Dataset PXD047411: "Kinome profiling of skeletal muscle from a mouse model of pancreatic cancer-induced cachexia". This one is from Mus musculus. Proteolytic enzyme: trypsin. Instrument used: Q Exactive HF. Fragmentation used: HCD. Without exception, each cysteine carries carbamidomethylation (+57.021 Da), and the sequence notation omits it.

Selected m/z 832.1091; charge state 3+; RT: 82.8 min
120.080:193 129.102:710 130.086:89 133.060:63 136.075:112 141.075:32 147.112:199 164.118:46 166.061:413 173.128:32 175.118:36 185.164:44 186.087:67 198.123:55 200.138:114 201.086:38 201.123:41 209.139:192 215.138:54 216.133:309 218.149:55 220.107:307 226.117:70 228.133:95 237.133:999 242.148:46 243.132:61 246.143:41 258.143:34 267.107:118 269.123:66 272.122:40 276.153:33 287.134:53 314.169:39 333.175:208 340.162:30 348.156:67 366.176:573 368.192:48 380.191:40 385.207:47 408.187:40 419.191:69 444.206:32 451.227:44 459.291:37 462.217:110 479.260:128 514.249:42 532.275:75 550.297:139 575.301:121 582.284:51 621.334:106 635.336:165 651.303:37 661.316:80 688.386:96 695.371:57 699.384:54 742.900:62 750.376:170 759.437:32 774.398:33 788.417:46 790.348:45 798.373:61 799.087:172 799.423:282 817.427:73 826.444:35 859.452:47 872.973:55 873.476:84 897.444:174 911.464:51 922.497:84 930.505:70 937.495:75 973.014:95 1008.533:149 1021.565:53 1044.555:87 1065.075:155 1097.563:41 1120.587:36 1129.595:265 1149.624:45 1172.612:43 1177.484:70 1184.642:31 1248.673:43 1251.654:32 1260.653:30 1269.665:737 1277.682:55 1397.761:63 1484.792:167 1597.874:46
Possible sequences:
1. VHELAAEFISKPQNLEILEGEK	0.99
Monoisotopic mass: 2493.3115 Da
Mass error: -2.4 ppm
Intensity explained: 78%
Backbone bonds with an ion: 21 of 21
Organism: Mus musculus
Precursor neutral mass: 2493.305 Da
Order not shown by the fragments: none
Peak identities:
y1: 147.112
y2: 276.153
y3: 333.175
y4: 462.217
y5: 575.301
y6: 688.386
y7: 817.427
y8: 930.505
y9: 1044.555
y10: 1172.612
y11: 1269.665
y11++: 635.336
y12: 1397.761
y12++: 699.384
y13: 1484.792
y13++: 742.900
y14: 1597.874
y15++: 872.973
y16++: 937.495
y17++: 973.014
y18++: 1008.533
y19++: 1065.075
y20++: 1129.595
y21+++: 799.087
b2: 237.133
b3: 366.176
b4: 479.260
b5: 550.297
b6: 621.334
b7: 750.376
b8: 897.444
b10: 1097.563
y1-H2O: 129.102
y1-NH3: 130.086
y2-H2O: 258.143
y4-H2O: 444.206
y7-H2O: 799.423
y11-H2O: 1251.654
y20-H2O++: 1120.587
b14-NH3++: 774.398
a2: 209.139
IS-CO internal: 173.128
PQ-CO internal: 198.123
NL-CO internal: 200.138
AE internal: 201.086
IS internal: 201.123
EL-CO internal: 215.138
SK internal: 216.133
PQ internal: 226.117
NL internal: 228.133
EL internal: 243.132
HE internal: 267.107
AAE internal: 272.122
ELA internal: 314.169
PQN internal: 340.162
AEF internal: 348.156
HEL internal: 380.191
ELAA internal: 385.207
AAEF internal: 419.191
HELA internal: 451.227
PQNLE internal: 582.284
PQNLEI internal: 695.371
F immonium: 120.080
y15++ isotope: 873.476